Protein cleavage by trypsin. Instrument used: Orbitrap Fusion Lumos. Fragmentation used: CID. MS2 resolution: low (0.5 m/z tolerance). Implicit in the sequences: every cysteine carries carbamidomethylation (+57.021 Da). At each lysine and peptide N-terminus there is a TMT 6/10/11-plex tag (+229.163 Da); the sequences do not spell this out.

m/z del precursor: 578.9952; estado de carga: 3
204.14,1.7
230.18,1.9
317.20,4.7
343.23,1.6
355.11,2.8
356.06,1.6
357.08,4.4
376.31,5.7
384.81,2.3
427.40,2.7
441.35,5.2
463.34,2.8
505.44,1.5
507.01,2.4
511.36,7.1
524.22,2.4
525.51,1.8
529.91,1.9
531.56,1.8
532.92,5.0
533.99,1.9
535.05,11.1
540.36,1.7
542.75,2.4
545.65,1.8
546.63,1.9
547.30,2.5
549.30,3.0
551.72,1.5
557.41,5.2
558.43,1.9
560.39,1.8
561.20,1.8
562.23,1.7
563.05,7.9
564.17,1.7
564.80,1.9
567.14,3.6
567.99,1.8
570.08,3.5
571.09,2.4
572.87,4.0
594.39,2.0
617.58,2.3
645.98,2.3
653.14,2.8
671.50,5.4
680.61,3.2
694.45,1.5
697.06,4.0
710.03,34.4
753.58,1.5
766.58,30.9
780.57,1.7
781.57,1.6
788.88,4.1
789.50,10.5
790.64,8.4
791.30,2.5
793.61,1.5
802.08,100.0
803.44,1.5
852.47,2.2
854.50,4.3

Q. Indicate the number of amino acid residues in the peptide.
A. 14 amino acid residues.

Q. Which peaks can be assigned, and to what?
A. 317.20 y3 +LAN | 854.50 y8 | 532.92 y10(2+) +PI | 697.06 y13(2+) +LSQ | 671.50 b4 | 617.58 b9(2+) | 645.98 b10(2+) +G | 710.03 b11(2+) +Q | 766.58 b12(2+) +L | 802.08 b13(2+) +A

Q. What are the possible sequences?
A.
  LLSQPISQHGQLAN: near certain, 99%